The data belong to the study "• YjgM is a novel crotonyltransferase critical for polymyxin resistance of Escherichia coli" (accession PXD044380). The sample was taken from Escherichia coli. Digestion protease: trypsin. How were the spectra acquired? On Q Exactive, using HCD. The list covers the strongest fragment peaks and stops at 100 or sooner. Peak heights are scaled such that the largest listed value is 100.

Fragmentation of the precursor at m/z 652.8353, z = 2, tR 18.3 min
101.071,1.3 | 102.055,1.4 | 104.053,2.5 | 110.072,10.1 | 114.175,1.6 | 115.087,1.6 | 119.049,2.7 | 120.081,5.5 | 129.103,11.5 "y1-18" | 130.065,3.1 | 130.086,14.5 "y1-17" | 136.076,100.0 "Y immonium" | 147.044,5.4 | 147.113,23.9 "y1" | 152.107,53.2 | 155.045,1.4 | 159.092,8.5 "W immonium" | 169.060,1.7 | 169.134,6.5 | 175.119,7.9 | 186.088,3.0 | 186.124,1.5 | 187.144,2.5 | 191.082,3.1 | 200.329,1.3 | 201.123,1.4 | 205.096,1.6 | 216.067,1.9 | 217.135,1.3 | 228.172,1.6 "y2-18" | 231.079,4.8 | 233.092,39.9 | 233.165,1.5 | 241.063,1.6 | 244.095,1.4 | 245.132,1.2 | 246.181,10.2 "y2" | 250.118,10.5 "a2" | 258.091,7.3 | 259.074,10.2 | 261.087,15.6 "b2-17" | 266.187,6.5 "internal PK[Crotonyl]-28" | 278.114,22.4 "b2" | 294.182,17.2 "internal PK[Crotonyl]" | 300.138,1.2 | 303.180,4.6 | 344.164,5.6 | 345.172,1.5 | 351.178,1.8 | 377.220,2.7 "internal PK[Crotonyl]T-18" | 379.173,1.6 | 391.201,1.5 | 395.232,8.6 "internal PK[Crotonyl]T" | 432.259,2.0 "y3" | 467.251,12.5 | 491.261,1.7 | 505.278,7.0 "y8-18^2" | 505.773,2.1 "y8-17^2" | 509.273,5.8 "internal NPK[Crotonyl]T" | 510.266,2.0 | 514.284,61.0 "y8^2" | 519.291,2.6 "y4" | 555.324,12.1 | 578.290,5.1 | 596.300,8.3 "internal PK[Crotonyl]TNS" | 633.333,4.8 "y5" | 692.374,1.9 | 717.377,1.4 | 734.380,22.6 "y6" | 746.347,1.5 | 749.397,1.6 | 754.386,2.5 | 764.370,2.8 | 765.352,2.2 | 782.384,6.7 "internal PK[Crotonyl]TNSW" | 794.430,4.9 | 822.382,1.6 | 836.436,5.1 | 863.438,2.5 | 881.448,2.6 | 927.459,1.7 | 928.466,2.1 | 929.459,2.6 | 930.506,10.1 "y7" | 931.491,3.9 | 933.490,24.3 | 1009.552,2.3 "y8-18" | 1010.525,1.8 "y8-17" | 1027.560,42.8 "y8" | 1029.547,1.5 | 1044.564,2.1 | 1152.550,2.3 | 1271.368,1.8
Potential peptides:
  YNPK[Crotonyl]TNSWVK 99%
PTMs: crotonylation on K4 | Elemental formula: C61H89N15O17 | Monoisotopic mass: 1303.6561 Da | Precursor error: -0.0 ppm | Share of listed intensity explained: 58% | Bonds covered: 8 of 9 | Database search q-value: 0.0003 | Source protein: N-acetylneuraminate epimerase (nanM, Q8X554) | Residues: 110-119 | Observed mass: 1303.656 Da | Residues whose order the peaks leave open: Y1-N2